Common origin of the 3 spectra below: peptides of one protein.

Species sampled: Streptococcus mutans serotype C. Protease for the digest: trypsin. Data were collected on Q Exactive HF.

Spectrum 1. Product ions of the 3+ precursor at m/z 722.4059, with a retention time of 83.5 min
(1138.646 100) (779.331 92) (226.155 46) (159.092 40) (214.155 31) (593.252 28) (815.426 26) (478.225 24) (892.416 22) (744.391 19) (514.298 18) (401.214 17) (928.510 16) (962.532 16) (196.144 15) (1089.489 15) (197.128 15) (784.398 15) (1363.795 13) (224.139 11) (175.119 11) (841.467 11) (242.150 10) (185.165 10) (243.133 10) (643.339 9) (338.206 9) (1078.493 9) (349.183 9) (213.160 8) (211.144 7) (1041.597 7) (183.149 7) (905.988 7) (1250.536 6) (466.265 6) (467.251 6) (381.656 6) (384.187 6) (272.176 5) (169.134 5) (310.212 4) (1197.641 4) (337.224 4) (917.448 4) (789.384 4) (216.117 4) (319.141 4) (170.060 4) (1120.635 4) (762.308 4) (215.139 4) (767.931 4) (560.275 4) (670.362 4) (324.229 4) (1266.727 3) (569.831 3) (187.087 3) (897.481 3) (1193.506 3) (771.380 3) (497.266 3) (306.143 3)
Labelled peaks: y1 175.119; y3 401.214; y4 514.298; y5 643.339; y6 744.391; y7 815.426; y8 928.510; y9 1041.597; y10 1138.646; y10 2+ 569.831; y12 1363.795; y14 2+ 767.931; y15 2+ 841.467; y16 2+ 905.988; y17 2+ 962.532; b2 242.150; y3-NH3 384.187; y10-H2O 1120.635; y16-NH3 2+ 897.481; b2-H2O 224.139; b3-H2O 337.224; b3-NH3 338.206; b4-H2O 466.265; b4-NH3 467.251; b6-H2O 670.362; b7-H2O 784.398; a2 214.155; int(PL-CO) 183.149; int(PL) 211.144; int(IE-CO) 215.139; int(PK) 226.155; int(IE) 243.133; int(FGN) 319.141; int(PLL) 324.229
Ranked matches:
1. QIIEFGNPKPLLATEIPER (confidence 0.99)
Likely co-fragmented peptide: VLAEM(ox)TQQGDWIWDESSR, 3+, precursor 723.00. Ions: b2 213.160; y3 349.183; y4 478.225; b5 560.275; y5 593.252; y6 779.331; b7 789.384; y7 892.416; y8 1078.493; b10 1089.489; y10 1250.536

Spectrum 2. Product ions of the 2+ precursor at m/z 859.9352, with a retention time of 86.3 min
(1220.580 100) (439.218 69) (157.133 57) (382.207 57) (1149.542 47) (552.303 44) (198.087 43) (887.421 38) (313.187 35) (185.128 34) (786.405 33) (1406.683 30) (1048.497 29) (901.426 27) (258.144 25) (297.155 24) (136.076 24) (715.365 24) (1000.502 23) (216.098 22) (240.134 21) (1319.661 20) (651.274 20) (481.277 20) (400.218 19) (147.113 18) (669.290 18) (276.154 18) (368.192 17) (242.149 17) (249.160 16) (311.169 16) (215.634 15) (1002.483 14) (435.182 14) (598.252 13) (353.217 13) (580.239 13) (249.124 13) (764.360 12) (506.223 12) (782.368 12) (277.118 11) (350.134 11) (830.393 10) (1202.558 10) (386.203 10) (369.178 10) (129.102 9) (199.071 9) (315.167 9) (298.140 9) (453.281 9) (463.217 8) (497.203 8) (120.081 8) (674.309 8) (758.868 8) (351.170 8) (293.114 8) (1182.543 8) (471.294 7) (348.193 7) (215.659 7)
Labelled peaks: y1 147.113; y2 276.154; y3 439.218; y4 552.303; y5 715.365; y6 786.405; y7 901.426; y8 1048.497; y9 1149.542; y10 1220.580; y11 1319.661; y12 1406.683; b2 185.128; b3 313.187; b4 400.218; y1-H2O 129.102; y2-H2O 258.144; y10-H2O 1202.558; y13-H2O 2+ 758.868; b4-H2O 382.207; b5-H2O 481.277; a2 157.133; int(QS-H2O) 198.087; int(QS) 216.098; int(LQ) 242.149; int(TF) 249.124; int(YE) 293.114; int(QSV-H2O) 297.155; int(QSV) 315.167; int(AYI) 348.193; int(DAY) 350.134; int(QSVA) 386.203; int(DAYI) 463.217; int(FDAY) 497.203; immonium F 120.081; immonium Y 136.076
Ranked matches:
1. ALQSVATFDAYIYEK (confidence 0.99)

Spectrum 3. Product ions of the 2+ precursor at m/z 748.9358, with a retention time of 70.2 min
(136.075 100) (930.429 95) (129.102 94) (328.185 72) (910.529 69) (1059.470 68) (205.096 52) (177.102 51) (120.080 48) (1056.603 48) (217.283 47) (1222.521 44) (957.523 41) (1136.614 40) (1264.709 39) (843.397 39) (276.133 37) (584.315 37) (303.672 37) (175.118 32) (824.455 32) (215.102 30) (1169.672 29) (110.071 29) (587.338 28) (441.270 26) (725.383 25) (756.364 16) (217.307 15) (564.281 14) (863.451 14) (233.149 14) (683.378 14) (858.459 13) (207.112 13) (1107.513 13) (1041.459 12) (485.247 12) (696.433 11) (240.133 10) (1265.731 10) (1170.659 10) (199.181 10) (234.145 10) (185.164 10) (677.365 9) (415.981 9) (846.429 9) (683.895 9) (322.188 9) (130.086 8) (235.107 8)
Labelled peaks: y2 233.149; y5 587.338; y7 858.459; y8 957.523; y9 1056.603; y10 1169.672; b2 215.102; b3 328.185; b4 441.270; b8 910.529; b10 1136.614; b11 1264.709; b12 2+ 683.378; y11-NH3 1265.731
Ranked matches:
1. VDLLVVRDPEKTL (confidence 0.99)
Likely co-fragmented peptide: GFAYESSGDVYFR, 2+, precursor 749.33. Ions: y1 175.118; b2 205.096; b3 276.133; y2 322.188; y3 485.247; y4 584.315; y6 756.364; y7 843.397; y8 930.429; y9 1059.470; y10 1222.521

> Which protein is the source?
Universal stress protein (IGS65_009305, A0AAX1K329).

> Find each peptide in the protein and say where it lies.
ALQSVATFDAYIYEK (45-59), QIIEFGNPKPLLATEIPER (85-103), VDLLVVRDPEKTL (137-149).

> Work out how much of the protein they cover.
47 of its 149 residues (32%).